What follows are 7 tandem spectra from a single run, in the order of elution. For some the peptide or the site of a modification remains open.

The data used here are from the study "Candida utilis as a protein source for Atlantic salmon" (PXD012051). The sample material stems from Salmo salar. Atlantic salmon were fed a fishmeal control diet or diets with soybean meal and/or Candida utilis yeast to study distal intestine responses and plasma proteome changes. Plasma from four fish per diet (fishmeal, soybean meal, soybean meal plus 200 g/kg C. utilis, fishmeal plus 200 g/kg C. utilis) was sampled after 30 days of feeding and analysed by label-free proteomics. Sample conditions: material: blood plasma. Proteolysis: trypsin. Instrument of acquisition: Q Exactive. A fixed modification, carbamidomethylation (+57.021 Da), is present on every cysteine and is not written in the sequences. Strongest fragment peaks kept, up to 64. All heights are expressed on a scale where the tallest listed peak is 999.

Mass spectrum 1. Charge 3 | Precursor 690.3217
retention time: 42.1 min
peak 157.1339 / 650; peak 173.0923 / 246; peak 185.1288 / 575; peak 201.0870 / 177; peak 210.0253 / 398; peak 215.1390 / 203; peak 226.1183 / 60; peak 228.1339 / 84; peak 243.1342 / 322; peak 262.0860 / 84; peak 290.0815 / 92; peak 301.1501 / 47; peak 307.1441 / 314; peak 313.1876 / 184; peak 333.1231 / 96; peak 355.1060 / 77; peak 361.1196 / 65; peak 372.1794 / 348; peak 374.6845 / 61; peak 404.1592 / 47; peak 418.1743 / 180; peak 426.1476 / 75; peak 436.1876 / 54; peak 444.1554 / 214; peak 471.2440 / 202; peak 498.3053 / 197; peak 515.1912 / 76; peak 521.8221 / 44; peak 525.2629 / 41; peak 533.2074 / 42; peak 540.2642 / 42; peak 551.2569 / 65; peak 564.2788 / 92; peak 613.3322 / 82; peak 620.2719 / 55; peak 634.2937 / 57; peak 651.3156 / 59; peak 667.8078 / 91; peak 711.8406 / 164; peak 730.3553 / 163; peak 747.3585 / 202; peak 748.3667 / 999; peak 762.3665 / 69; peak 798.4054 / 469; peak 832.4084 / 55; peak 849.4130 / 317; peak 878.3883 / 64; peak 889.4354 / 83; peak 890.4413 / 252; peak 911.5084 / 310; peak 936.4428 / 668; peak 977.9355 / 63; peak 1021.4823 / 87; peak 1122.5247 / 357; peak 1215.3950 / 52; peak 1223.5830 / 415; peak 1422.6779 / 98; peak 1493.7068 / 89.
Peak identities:
y2	307.1441
y3	436.1876
y4	564.2788
y5	651.3156
y6	748.3667
y6^2	374.6845
y7	849.4130
y8	936.4428
y9	1122.5247
y10	1223.5830
y12	1422.6779
y12^2	711.8406
y13	1493.7068
y13^2	747.3585
y17^2	977.9355
b2	185.1288
y3-18	418.1743
y5-17	634.2937
y6-18	730.3553
y11-17^2	667.8078
a2	157.1339
internal TA	173.0923
internal AE	201.0870
internal CT	262.0860
internal EC	290.0815
internal AQT	301.1501
internal PSK	313.1876
internal CTA	333.1231
internal AEC	361.1196
internal CTAA	404.1592
Shortlist:
1) IAECTAAQTWSTPSKECK as its M+1 isotope	99%
Bond coverage: 13 of 17; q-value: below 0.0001; Residues whose order the peaks leave open: E3-T5, A7-Q8, C17-K18

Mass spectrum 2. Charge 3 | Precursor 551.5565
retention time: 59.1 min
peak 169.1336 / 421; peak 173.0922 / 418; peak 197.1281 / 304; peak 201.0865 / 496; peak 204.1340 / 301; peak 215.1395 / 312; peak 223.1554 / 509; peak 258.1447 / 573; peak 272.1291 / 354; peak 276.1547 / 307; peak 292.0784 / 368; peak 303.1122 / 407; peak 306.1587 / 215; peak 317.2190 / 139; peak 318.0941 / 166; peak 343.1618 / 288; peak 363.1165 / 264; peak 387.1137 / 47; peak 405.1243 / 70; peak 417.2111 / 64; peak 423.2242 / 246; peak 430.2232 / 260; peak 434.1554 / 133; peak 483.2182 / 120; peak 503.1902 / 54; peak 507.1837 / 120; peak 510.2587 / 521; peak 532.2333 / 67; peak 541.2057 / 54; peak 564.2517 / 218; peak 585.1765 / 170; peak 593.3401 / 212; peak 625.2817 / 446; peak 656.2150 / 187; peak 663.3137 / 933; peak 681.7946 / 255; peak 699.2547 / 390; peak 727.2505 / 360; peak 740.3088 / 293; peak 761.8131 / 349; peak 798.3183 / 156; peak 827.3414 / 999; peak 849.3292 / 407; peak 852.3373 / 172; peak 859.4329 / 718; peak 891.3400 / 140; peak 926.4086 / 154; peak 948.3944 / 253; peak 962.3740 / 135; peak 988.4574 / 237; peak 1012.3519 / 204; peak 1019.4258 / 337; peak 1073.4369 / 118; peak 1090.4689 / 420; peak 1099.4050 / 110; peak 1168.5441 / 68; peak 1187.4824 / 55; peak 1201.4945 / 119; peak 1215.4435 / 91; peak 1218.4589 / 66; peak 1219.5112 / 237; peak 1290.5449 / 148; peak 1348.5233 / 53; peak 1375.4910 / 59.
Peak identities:
y2	276.1547
y3	423.2242
y4	510.2587
y5	625.2817
y6	740.3088
y7	827.3414
y8	926.4086
y11	1219.5112
y12	1290.5449
b2	292.0784
b3	363.1165
b4	434.1554
b5	585.1765
b6	656.2150
b7	727.2505
y2-18	258.1447
y11-18	1201.4945
a7	699.2547
internal CAA	303.1122
internal SDD	318.0941
internal SDDS	405.1243
Shortlist:
1) MCAAEAAVSDDSFEK, carrying a sodium ion in place of a proton (+21.982 Da) at an undetermined site	90%

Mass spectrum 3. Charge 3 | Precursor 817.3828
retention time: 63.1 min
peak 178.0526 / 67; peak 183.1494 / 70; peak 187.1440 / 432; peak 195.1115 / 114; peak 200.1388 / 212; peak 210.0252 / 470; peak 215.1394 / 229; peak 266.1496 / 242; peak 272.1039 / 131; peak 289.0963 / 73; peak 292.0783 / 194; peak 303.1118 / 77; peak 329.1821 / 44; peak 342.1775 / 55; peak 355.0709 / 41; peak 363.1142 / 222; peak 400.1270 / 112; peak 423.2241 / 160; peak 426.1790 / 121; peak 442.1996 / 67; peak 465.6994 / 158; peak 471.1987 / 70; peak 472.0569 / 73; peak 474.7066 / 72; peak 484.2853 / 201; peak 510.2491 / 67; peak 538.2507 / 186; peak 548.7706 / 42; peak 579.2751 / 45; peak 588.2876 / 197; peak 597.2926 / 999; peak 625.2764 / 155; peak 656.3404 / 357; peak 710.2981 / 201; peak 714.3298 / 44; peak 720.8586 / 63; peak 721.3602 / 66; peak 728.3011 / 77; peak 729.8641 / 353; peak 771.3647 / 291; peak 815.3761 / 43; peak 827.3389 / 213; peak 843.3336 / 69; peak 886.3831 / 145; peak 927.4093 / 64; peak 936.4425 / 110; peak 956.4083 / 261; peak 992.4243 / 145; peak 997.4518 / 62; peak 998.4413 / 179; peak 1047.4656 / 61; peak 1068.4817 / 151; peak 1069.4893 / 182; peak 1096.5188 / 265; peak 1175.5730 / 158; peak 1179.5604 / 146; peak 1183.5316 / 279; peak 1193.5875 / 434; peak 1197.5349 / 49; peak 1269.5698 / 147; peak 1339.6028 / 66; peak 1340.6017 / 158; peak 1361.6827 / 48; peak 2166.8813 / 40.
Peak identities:
y4	484.2853
y6	656.3404
y7	771.3647
y8	886.3831
y10	1096.5188
y10^2	548.7706
y11	1193.5875
y11^2	597.2926
y13	1361.6827
y14^2	729.8641
b2	215.1394
b8	992.4243
y11-18	1175.5730
y11-18^2	588.2876
y14-18^2	720.8586
y14-17^2	721.3602
b7-17	815.3761
a2	187.1440
internal PP	195.1115
internal PPA	266.1496
internal CQ	289.0963
internal QVT	329.1821
internal PPID	423.2241
internal CPPA	426.1790
internal PPIDN(+0.98)	538.2507
Shortlist:
1) TIECQVTCPPAPPIDN(+0.98)GDHTVK	90%
Mass error: +0.5 ppm; Bond coverage: 9 of 21; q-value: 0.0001; Residues whose order the peaks leave open: T1-I2, E3-C8, P10-A11, P13-I14, G17-D18, H19-K22

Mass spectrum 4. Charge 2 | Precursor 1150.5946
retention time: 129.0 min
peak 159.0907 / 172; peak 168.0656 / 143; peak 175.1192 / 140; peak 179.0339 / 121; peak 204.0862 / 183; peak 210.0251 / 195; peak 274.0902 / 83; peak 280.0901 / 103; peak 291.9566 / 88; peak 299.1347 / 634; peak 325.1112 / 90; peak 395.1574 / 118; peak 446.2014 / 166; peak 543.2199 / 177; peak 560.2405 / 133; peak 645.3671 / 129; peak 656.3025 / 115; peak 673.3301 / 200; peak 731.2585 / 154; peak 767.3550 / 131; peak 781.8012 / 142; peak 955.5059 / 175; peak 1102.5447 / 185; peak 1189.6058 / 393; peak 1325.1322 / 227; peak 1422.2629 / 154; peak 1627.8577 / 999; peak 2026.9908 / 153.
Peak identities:
y1	175.1192
y8	955.5059
y10	1189.6058
y14	1627.8577
b3	299.1347
b4	446.2014
b5	560.2405
b6	673.3301
b5-17	543.2199
b6-17	656.3025
immonium W	159.0907
Shortlist:
1) (+26.02)-SGQFNLPEIVSFGTWHVVTR	35%

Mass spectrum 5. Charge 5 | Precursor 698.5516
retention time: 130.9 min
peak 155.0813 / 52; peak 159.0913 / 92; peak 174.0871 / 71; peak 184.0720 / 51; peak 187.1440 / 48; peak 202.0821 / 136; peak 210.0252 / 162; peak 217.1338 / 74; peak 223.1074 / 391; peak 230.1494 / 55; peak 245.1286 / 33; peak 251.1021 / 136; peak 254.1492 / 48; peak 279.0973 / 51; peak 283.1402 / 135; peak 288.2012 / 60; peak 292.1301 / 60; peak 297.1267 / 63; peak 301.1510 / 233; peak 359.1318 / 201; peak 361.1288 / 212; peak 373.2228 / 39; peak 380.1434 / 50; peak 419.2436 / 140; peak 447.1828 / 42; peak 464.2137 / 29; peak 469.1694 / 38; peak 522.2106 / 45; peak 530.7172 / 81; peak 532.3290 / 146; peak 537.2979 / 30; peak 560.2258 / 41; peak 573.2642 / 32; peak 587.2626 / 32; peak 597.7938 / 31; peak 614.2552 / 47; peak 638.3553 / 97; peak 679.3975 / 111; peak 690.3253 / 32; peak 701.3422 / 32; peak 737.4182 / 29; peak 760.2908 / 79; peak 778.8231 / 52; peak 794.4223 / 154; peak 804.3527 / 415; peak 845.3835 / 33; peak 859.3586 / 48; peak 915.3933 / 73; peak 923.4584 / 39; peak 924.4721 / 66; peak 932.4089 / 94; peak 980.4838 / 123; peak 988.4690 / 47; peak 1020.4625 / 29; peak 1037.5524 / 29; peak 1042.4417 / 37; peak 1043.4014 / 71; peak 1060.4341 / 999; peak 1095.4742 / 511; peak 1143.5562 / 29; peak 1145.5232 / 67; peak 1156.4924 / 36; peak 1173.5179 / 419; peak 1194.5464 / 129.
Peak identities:
y4	537.2979
y5	638.3553
y6	737.4182
b2	245.1286
a2	217.1338
immonium W	159.0913
Shortlist:
1) FPGVYTQVAHYFDWIRTHTGWSTVTKYNL as its M+1 isotope	60%

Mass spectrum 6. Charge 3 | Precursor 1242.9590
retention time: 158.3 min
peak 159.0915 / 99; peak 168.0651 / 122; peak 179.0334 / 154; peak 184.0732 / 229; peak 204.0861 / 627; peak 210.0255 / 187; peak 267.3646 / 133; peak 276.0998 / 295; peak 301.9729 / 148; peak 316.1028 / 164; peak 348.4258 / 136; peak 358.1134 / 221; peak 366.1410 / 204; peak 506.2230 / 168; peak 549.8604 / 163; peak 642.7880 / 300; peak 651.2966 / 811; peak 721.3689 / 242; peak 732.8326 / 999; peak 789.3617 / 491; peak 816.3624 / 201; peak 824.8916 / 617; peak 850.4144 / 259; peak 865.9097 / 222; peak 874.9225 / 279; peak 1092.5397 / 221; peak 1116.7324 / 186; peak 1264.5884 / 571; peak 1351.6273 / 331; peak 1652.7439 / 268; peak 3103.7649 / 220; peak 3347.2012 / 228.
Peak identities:
y7	721.3689
y8	850.4144
y10	1092.5397
y12	1264.5884
y13	1351.6273
y16	1652.7439
b11^2	651.2966
b12^2	732.8326
b14^2	824.8916
b11-17^2	642.7880
b15-17^2	865.9097
Shortlist:
1) QSIQHMEGYNLYIAVIVLETASGDLEEAESTSVK as its M+2 isotope	90%
Bond coverage: 9 of 33; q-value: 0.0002; Residues whose order the peaks leave open: Q1-L11, I13-A14, V15-L18, E19-A21, G23-D24, L25-E26, A28-K34

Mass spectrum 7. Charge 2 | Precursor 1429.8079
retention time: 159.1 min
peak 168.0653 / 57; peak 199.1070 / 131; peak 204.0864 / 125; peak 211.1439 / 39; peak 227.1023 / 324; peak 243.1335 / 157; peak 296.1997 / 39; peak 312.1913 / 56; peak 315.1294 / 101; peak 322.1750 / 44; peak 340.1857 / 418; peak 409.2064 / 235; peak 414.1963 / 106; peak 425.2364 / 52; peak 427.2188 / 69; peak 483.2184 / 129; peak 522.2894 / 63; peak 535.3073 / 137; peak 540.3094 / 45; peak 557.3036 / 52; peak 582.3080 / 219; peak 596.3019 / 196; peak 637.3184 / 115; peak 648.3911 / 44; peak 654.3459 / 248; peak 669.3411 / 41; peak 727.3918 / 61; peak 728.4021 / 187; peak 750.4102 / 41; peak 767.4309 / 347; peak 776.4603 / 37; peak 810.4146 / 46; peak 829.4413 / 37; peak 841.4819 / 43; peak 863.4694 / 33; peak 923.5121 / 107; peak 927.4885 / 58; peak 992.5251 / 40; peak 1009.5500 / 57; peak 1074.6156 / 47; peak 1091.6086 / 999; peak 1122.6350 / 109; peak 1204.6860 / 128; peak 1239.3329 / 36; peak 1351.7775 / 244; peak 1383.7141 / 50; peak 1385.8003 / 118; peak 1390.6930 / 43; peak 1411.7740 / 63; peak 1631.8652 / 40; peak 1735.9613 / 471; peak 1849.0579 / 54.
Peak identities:
y5	535.3073
y6	648.3911
y8	776.4603
y9	923.5121
y11	1091.6086
y12	1204.6860
y13	1351.7775
y17	1735.9613
y18	1849.0579
b2	243.1335
b5	582.3080
b9	1009.5500
b10	1122.6350
b9-17	992.5251
internal PT	199.1070
internal IP	211.1439
internal PE	227.1023
internal LPT	312.1913
internal EIP-18	322.1750
internal EIP	340.1857
internal PEIS	427.2188
internal PAFGAL	557.3036
internal PEISLN	654.3459
Shortlist:
1) IEIPEISLNLPTSVFIPAFGALSTTVK as its M+1 isotope	90%
Bond coverage: 11 of 26; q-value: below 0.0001; Residues whose order the peaks leave open: I1-E2, I3-E5, I6-N9, P11-V14, P17-A18, G20-A21, S23-K27